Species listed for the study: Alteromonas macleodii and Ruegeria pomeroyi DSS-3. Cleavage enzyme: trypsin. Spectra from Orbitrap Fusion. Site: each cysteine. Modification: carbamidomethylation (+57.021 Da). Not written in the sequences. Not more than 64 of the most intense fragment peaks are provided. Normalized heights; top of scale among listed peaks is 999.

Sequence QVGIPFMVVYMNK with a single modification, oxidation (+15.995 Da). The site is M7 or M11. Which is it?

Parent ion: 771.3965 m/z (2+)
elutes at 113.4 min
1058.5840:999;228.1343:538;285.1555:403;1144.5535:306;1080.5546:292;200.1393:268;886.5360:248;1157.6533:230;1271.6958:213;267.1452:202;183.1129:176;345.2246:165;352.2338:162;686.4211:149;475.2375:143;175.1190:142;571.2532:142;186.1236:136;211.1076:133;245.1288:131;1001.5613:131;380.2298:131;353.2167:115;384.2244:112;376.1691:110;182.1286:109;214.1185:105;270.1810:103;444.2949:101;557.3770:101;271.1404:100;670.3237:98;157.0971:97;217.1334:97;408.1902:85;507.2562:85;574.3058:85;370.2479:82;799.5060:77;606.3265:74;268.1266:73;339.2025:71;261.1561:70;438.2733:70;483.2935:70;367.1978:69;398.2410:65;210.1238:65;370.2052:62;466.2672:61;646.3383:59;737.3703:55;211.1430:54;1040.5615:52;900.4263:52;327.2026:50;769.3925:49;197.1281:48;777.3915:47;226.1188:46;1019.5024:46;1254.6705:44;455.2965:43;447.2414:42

The modification is on M11: QVGIPFMVVYM(ox)NK. Ion(s) y3+ at 408.1902, y4+ at 571.2532 and y5+ at 670.3237: match for M11, no match for M7.

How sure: very high, 99%
Fragment matches: 228.13 [b2+] | 285.16 [b3+] | 1144.55 [y9+] | 1080.55 [y9-CH4SO+] | 200.14 [a2+] | 267.15 [b3-H2O+] | 475.24 [internal PFMV] | 571.25 [y4+] | 211.11 [b2-NH3+] | 380.23 [b4-H2O+] | 376.17 [internal PFM] | 670.32 [y5+] | 408.19 [y3+] | 507.26 [y4-CH4SO+] | 574.31 [internal PFMVV] | 370.25 [a4+] | 606.33 [y5-CH4SO+] | 268.13 [b3-NH3+] | 261.16 [y2+] | 398.24 [b4+] | 210.12 [b2-H2O+] | 737.37 [internal PFMVVY] | 900.43 [y7+] | 769.39 [y6+]
Likely interfering peptide: GVINVGDSIEIVGIR, 2+, precursor 770.94. Ions: 157.10 [b2+] | 175.12 [y1+] | 270.18 [b3+] | 345.22 [y3+] | 384.22 [b4+] | 444.29 [y4+] | 483.29 [b5+] | 557.38 [y5+] | 686.42 [y6+] | 799.51 [y7+] | 886.54 [y8+] | 1001.56 [y9+] | 1058.58 [y10+] | 1157.65 [y11+] | 1271.70 [y12+]